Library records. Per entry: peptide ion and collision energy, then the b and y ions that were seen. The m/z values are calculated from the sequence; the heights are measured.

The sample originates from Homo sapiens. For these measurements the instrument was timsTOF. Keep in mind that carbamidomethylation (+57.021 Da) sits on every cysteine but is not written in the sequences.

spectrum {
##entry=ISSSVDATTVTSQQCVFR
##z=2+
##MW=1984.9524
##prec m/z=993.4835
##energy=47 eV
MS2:
    [375.187, 0.850] = b4+
    [474.256, 1.000] = b5+
    [581.286, 0.484] = y4+
    [589.283, 0.731] = b6+
    [660.320, 0.731] = b7+
    [709.345, 0.495] = y5+
    [761.368, 0.699] = b8+
    [837.404, 0.473] = y6+
    [924.436, 0.850] = y7+
    [961.484, 0.301] = b10+
    [1025.483, 0.269] = y8+
    [1062.531, 0.796] = b11+
    [1124.552, 0.409] = y9+
    [1225.599, 0.430] = y10+
    [1326.647, 0.817] = y11+
    [1397.684, 0.290] = y12+
    [1512.711, 0.237] = y13+
}

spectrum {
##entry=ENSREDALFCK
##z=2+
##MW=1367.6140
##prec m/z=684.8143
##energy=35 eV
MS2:
    [307.143, 0.798] = y2+
    [454.212, 0.354] = y3+
    [638.333, 0.959] = y5+
    [731.295, 0.293] = b6+
    [882.403, 1.000] = y7+
    [915.417, 0.576] = b8+
    [1062.485, 0.303] = b9+
    [1222.516, 0.535] = b10+
}

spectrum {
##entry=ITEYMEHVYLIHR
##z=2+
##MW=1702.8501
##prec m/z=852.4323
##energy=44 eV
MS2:
    [507.245, 1.000] = b4+
    [701.409, 0.924] = y5+
    [904.387, 0.367] = b7+
    [937.537, 0.734] = y7+
    [1003.455, 0.658] = b8+
    [1066.579, 0.127] = y8+
    [1197.620, 0.481] = y9+
}

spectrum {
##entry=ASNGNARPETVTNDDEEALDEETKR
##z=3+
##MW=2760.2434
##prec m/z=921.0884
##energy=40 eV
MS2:
    [533.304, 0.488] = y4+
    [662.347, 0.690] = y5+
    [832.866, 0.905] = y14++
    [890.458, 0.488] = y7+
    [961.495, 0.560] = y8+
    [1090.537, 1.000] = y9+
    [1219.580, 0.571] = y10+
    [1664.725, 0.440] = y14+
}

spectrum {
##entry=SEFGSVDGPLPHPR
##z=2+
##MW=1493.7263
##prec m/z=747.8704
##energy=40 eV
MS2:
    [272.172, 0.578] = y2+
    [364.150, 0.472] = b3+
    [409.231, 0.435] = y3+
    [421.172, 1.000] = b4+
    [506.283, 0.522] = y4+
    [508.204, 0.373] = b5+
    [607.272, 0.130] = b6+
    [619.367, 0.199] = y5+
    [716.420, 0.404] = y6+
    [722.299, 0.261] = b7+
    [773.442, 0.677] = y7+
    [888.469, 0.472] = y8+
    [987.537, 0.428] = y9+
    [989.457, 0.124] = b10+
    [1074.569, 0.335] = y10+
    [1131.591, 0.441] = y11+
    [1223.569, 0.137] = b12+
    [1278.659, 0.118] = y12+
}

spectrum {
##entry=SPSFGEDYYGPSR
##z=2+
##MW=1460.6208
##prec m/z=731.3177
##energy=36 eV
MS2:
    [272.124, 0.500] = b3+
    [359.204, 0.515] = y3+
    [416.225, 0.326] = y4+
    [579.289, 0.417] = y5+
    [605.257, 0.205] = b6+
    [720.284, 0.689] = b7+
    [742.352, 0.379] = y6+
    [857.379, 1.000] = y7+
    [883.347, 0.371] = b8+
    [1043.443, 0.280] = y9+
    [1277.543, 0.311] = y11+
}

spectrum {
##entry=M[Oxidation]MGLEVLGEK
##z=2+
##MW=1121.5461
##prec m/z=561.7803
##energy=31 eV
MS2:
    [279.083, 0.393] = b2+
    [333.177, 0.526] = y3+
    [336.105, 0.659] = b3+
    [446.261, 0.674] = y4+
    [449.189, 0.459] = b4+
    [545.329, 0.815] = y5+
    [674.372, 0.496] = y6+
    [787.456, 0.467] = y7+
    [844.477, 1.000] = y8+
    [975.518, 0.689] = y9+
}

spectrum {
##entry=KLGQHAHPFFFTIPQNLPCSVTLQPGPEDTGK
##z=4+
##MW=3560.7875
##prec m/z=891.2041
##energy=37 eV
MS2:
    [400.693, 0.442] = y8++
    [508.775, 0.310] = b9++
    [549.251, 0.127] = y5+
    [646.304, 0.447] = y6+
    [655.843, 0.599] = b11++
    [703.326, 0.244] = y7+
    [706.367, 0.427] = b12++
    [762.909, 0.421] = b13++
    [772.421, 0.198] = b7+
    [793.380, 0.467] = y15++
    [800.378, 1.000] = y8+
    [875.465, 0.431] = b15++
    [928.437, 0.279] = y9+
    [932.486, 0.056] = b16++
    [989.028, 0.360] = b17++
    [1041.521, 0.259] = y10+
    [1117.570, 0.457] = b19++
    [1142.569, 0.183] = y11+
    [1210.620, 0.427] = b21++
    [1317.686, 0.447] = b23++
    [1381.715, 0.289] = b24++
    [1488.700, 0.487] = y14+
    [1585.753, 0.096] = y15+
}

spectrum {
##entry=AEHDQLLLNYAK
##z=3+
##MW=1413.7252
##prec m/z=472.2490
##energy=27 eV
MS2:
    [201.087, 0.140] = b2+
    [218.150, 0.071] = y2+
    [304.674, 0.135] = y5++
    [338.146, 0.092] = b3+
    [381.213, 0.218] = y3+
    [453.173, 0.090] = b4+
    [495.256, 0.516] = y4+
    [581.231, 1.000] = b5+
    [607.830, 0.113] = y10++
    [608.340, 0.869] = y5+
    [694.315, 0.621] = b6+
    [721.424, 0.638] = y6+
    [807.400, 0.150] = b7+
    [834.508, 0.058] = y7+
    [962.567, 0.027] = y8+
    [1077.594, 0.061] = y9+
}

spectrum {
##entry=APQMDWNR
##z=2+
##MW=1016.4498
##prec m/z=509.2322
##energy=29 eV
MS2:
    [475.241, 1.000] = y3+
    [590.268, 0.752] = y4+
    [721.309, 0.513] = y5+
    [849.367, 0.451] = y6+
    [946.420, 0.717] = y7+
}

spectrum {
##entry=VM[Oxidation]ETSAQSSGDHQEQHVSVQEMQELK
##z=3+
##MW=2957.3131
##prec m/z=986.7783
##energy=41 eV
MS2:
    [648.339, 0.507] = y5+
    [850.361, 0.747] = b8+
    [925.447, 0.680] = y15++
    [1098.503, 0.586] = y19++
    [1109.442, 0.747] = b11+
    [1162.532, 1.000] = y20++
    [1241.567, 0.773] = y22++
    [1292.091, 0.800] = y23++
}